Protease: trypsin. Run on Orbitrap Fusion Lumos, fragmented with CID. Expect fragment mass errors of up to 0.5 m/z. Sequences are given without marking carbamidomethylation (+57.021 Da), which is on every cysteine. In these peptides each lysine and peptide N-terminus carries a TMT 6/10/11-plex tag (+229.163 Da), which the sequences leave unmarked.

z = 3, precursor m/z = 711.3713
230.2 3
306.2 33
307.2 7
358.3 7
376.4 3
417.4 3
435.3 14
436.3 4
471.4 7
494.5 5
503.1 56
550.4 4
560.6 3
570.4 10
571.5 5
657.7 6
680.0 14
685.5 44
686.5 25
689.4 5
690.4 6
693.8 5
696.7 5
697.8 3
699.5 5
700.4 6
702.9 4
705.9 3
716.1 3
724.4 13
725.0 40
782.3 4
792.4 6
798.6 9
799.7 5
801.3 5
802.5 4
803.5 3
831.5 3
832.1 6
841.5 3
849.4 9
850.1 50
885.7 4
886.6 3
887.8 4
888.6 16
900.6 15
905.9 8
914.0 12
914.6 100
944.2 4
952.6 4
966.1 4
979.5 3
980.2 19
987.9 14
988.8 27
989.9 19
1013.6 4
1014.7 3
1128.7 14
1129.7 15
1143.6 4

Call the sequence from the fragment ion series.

Precursor (3+) at m/z 711.3713: neutral mass 2131.092 Da.

y fragments, read from the C-terminus, starting with one water and one proton (19.018):
y2 306.2: +287.2 = a gap that could be M + R, or T + W
y3 435.3: +129.1 = E
y4 550.4: +115.1 = D
Subtract the last y ion from the whole peptide (MH+): 1581.7 = a gap that this step does not resolve

Start at 1.007 (a proton) and follow the b series from the N-terminus:
b1 358.3: +357.3 = Q with the terminal +229.16
b2 471.4: +113.1 = L/I
b3 570.4: +99.0 = V
b4 685.5: +115.1 = D
b5 798.6: +113.1 = L/I
b6 885.7: +87.1 = S
b7 1013.6: +127.9 = Q
b8 1128.7: +115.1 = D

b 1128.7 plus y 550.4 differs from the neutral mass plus two protons by 454.0 = a gap that could be K(+229.16) + P

Reading, N- to C-terminus: QLVDLSQD[454.0 Da]DE[287.2 Da] (unresolved stretches are given as masses). Read L as L or I.

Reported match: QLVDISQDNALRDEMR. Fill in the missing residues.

The gap of 454.0 is NALR, calculated 454.265.
The gap of 287.2 is MR, calculated 287.142.
The peptide's calculated mass is 2131.089 Da.

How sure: 99%
Interpreted peaks:
y2	306.2
b1	358.3
y3	435.3
y3 13C	436.3
b2	471.4
y8++	503.1
y4	550.4
y9++	560.6
b3	570.4
b3 13C	571.5
b4	685.5
b4 13C	686.5
y12++	724.4
b5	798.6
b5 13C	799.7
y14++	831.5
b13++	849.4
b6	885.7
b6 13C	886.6
b14++	914.0
b15++	979.5
b7	1013.6
b7 13C	1014.7
b8	1128.7